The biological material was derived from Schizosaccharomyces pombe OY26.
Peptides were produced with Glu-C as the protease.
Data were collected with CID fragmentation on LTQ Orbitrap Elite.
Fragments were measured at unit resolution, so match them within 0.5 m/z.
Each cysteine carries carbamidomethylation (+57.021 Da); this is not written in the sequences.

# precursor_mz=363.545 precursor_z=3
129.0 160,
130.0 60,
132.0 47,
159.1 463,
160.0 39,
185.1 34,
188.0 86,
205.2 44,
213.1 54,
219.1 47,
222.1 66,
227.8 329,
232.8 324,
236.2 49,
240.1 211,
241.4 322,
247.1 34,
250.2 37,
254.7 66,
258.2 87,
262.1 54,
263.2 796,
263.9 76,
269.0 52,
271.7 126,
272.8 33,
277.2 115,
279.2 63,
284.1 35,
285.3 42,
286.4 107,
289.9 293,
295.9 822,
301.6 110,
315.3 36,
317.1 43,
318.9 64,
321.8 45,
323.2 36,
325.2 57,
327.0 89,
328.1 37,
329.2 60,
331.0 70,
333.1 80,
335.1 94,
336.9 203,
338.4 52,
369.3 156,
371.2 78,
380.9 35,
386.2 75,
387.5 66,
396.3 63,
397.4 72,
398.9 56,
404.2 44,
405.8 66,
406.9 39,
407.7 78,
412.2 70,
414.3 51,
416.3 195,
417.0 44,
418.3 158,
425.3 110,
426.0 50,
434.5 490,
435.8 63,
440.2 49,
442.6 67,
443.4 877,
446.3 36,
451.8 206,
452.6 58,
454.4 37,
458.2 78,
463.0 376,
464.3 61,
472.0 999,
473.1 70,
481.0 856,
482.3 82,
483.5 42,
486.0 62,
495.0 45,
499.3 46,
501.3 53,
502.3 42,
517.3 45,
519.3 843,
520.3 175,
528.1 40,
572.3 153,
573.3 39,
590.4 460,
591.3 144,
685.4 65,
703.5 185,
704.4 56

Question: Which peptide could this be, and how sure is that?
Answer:
#1 KEKLATRGW: 99%

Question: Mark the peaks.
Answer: 481.0 y8++ | 519.3 y4 | 295.9 y5++ | 159.1 imm(W) | 590.4 y5 | 240.1 b2-H2O | 416.3 y7++ | 703.5 y6 | 520.3 y4 isotope | 418.3 y3 | 369.3 b3-NH3 | 591.3 y5 isotope | 258.2 b2 | 386.2 b3 | 704.4 y6 isotope | 262.1 y2

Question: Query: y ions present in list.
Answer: y2, y3, y4, y5, y6, y7 and y8.

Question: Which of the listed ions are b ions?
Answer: b2 and b3.